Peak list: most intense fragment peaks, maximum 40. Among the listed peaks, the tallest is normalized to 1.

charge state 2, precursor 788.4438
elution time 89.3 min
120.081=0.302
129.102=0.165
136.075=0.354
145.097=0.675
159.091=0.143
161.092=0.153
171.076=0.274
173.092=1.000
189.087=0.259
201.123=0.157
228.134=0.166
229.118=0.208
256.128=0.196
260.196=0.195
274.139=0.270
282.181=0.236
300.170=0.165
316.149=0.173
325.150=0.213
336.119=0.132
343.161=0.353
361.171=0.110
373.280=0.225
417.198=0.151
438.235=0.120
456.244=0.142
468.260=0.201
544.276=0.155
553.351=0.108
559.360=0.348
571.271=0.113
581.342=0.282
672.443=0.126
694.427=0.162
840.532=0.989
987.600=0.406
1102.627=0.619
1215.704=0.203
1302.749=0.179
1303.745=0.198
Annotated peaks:
m/z 260.196: y2 +LK
m/z 373.280: y3 +L
m/z 559.360: y4 +W
m/z 672.443: y5 +L
m/z 840.532: y7 +PA
m/z 987.600: y8 +F
m/z 1102.627: y9 +D
m/z 1215.704: y10 +L
m/z 1302.749: y11 +S
m/z 173.092: b2 +TA
m/z 274.139: b3 +T
m/z 361.171: b4 +S
m/z 129.102: y1-H2O
m/z 256.128: b3-H2O
m/z 343.161: b4-H2O
m/z 456.244: b5-H2O
m/z 571.271: b6-H2O
m/z 145.097: a2
m/z 161.092: int TS-CO
m/z 171.076: int TS-H2O
m/z 189.087: int TS
m/z 201.123: int SL
m/z 229.118: int LD
m/z 282.181: int PAL
m/z 300.170: int LW
m/z 316.149: int SLD
m/z 417.198: int TSLD
m/z 468.260: int PALW
m/z 581.342: int PALWL
m/z 694.427: int PALWLL
m/z 120.081: F immonium
m/z 159.091: W immonium
m/z 1303.745: y11 iso1
Likeliest peptide: TATSLDFPALWLLK (99%)
PTMs: none
Calculated mass: 1574.8708 Da
Error: +1.4 ppm
Explained intensity: 88%
Backbone bonds with an ion: 10 of 13
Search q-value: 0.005
Measured neutral mass: 1574.873 Da
Order taken from the database: T1-A2, P8-A9, L13-K14

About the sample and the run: The proteins had been digested by trypsin. Instrument | Q Exactive HF.